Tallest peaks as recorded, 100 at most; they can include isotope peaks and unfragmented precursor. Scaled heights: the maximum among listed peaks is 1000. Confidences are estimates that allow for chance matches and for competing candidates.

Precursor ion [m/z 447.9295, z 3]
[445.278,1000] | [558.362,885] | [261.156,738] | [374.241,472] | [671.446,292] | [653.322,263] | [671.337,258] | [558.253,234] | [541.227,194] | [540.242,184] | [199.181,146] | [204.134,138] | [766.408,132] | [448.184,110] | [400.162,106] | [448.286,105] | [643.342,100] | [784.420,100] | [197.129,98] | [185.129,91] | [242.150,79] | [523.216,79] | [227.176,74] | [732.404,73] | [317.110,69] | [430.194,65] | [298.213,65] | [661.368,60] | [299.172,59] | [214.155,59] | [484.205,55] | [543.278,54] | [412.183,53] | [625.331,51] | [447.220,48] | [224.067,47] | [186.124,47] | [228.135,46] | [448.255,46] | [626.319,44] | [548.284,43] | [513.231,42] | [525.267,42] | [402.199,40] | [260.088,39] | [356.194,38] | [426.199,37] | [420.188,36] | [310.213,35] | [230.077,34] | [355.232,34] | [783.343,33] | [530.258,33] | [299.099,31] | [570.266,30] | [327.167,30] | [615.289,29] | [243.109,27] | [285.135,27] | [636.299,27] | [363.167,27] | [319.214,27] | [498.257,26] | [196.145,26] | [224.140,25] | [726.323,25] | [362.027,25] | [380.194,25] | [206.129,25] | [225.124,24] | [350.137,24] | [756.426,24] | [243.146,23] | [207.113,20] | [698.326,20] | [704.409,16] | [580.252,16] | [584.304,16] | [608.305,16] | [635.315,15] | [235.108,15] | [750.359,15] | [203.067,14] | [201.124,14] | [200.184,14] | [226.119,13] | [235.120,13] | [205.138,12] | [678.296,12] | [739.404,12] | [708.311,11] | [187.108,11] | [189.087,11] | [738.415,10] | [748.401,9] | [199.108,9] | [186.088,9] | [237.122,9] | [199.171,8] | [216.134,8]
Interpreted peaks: y2+ 204.134, y3+ 261.156, y4+ 374.241, y5+ 445.278, y6+ 558.362, y7+ 671.446, b2+ 242.150, b6+ 558.253, b7+ 671.337, b8+ 784.420, y2-H2O+ 186.124, y2-NH3+ 187.108, y3-H2O+ 243.146, b2-H2O+ 224.140, b2-NH3+ 225.124, b4-H2O+ 426.199, b5-NH3+ 484.205, b6-H2O+ 540.242, b6-NH3+ 541.227, b7-H2O+ 653.322, b8-H2O+ 766.408, a2+ 214.155, a6+ 530.258, a7+ 643.342, a8+ 756.426, int. IA 185.129, int. LL-CO 199.181, int. LS 201.124, int. SD 203.067, int. LL 227.176, int. GGL 228.135, int. DGG 230.077, int. SDG 260.088, int. LIA 298.213, int. AIGG 299.172, int. SDGG 317.110, int. IAIG 355.232, int. LL-CO isotope 200.184, y2+ isotope 205.138
Likeliest peptide: QLSDGGLLIAIGGK
Chance of being right: 99%
Theoretical neutral mass: 1340.7664 Da; Matched intensity: 75%; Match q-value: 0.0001; Protein match: Acetyl-CoA carboxylase (ACC1, Q00955); Residues: 657-670; Neutral mass: 1340.767 Da

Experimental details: The sample was taken from Saccharomyces cerevisiae. Sample details: material: affinity pull-down eluate. Digestion protease: trypsin. The mass spectrometer was Orbitrap Fusion Lumos. The peak lists were processed by MaxQuant, which moves fragments of known charge to their 1+ m/z.